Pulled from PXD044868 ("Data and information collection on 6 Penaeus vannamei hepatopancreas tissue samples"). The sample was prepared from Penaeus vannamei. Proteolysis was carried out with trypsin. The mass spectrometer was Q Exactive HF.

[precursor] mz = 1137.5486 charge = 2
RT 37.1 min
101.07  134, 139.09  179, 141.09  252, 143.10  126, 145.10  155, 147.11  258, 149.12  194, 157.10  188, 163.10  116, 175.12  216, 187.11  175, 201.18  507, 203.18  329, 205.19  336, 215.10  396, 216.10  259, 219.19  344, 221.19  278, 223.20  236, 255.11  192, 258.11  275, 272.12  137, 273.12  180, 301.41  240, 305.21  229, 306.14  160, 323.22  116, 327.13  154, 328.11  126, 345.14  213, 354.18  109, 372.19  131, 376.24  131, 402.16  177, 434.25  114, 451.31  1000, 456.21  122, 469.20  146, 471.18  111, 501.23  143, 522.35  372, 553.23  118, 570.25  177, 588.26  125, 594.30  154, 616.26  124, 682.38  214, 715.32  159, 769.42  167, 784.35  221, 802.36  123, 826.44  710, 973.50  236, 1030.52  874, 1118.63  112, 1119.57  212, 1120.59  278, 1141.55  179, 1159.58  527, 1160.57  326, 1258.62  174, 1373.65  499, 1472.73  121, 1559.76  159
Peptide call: VDVGSQESVDVEGFGSC(+57.02)AK(+304.21) 0.99
Calculated monoisotopic mass: 2273.0788 Da
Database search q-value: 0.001
Source protein: Uncharacterized protein (C7M84_002121, A0A423TRU5)
Taxon: Penaeus vannamei
Annotated peaks:
imm(Q): 101.07
internal-VG: 157.10
a2: 187.11
b2: 215.10
internal-SQ: 216.10
internal-GSQ-18: 255.11
internal-QE: 258.11
internal-DVG: 272.12
internal-GSQ: 273.12
internal-SQE-18: 327.13
internal-SQE: 345.14
internal-VGSQ: 372.19
internal-GSQE: 402.16
y1: 451.31
y2: 522.35
y3: 682.38
b7: 715.32
y4: 769.42
b8-18: 784.35
b8: 802.36
y5: 826.44
y6: 973.50
y7: 1030.52
y8-18: 1141.55
y8: 1159.58
y9: 1258.62
y10: 1373.65
y11: 1472.73
y12: 1559.76